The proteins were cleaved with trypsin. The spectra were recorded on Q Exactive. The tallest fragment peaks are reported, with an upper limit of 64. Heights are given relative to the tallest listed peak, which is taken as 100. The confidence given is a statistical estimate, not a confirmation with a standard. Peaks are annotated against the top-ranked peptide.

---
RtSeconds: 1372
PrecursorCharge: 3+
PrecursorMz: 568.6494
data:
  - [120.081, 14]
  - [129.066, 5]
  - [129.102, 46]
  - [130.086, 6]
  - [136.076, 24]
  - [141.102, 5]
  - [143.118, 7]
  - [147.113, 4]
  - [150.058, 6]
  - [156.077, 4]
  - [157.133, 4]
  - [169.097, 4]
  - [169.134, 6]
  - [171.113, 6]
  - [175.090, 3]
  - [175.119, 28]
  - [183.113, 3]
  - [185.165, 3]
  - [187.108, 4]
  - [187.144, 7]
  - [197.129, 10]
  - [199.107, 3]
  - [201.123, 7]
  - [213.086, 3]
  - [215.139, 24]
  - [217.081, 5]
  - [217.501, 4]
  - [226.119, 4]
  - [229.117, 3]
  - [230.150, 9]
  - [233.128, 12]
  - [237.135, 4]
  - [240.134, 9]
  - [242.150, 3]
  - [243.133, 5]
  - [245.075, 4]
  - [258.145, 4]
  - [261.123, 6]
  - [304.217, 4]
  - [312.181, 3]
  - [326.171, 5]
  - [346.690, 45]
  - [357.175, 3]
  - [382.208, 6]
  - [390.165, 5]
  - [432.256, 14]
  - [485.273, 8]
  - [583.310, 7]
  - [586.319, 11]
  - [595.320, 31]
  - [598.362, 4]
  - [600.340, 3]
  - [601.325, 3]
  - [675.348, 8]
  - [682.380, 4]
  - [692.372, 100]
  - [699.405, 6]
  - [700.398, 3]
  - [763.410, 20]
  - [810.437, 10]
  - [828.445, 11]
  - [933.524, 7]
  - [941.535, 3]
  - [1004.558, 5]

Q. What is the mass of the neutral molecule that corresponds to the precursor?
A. By the relation M = (m/z − 1.00728) × 3, M is 1702.926 Da.

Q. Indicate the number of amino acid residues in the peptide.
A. A total of 15 residues.

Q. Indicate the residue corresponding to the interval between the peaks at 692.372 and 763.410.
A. The step is 71.038; alanine (A) has residue mass 71.037 and matches it.

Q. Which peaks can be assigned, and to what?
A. y1 at 175.12 | y3 at 432.26 | y4 at 595.32 | y5 at 692.37 | y5(2+) at 346.69 | y6 at 763.41 | y6(2+) at 382.21 | y8 at 933.52 | y9 at 1004.56 | b2 at 243.13 | b5 at 601.33 | b6 at 700.40 | b8 at 828.45 | b9 at 941.54 | y5-17 at 675.35 | b3-18 at 326.17 | b5-18 at 583.31 | b6-18 at 682.38 | b8-18 at 810.44 | a2 at 215.14 | int. AG at 129.07 | int. AP-28 at 141.10 | int. VA-28 at 143.12 | int. AP at 169.10 | int. VA at 171.11 | int. EV-28 at 201.12 | int. EV at 229.12 | int. TK at 230.15 | int. PY-28 at 233.13 | int. KE-18 at 240.13 | int. AGL at 242.15 | int. KE at 258.15 | int. PY at 261.12 | int. EVAG at 357.18 | int. PYE at 390.17 | Y immonium at 136.08

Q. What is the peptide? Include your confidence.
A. EITKEVAGLAPYEKR (prob. 0.99)

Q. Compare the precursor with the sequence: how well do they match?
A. From the calculated m/z, 568.6491, an error of +0.6 ppm follows.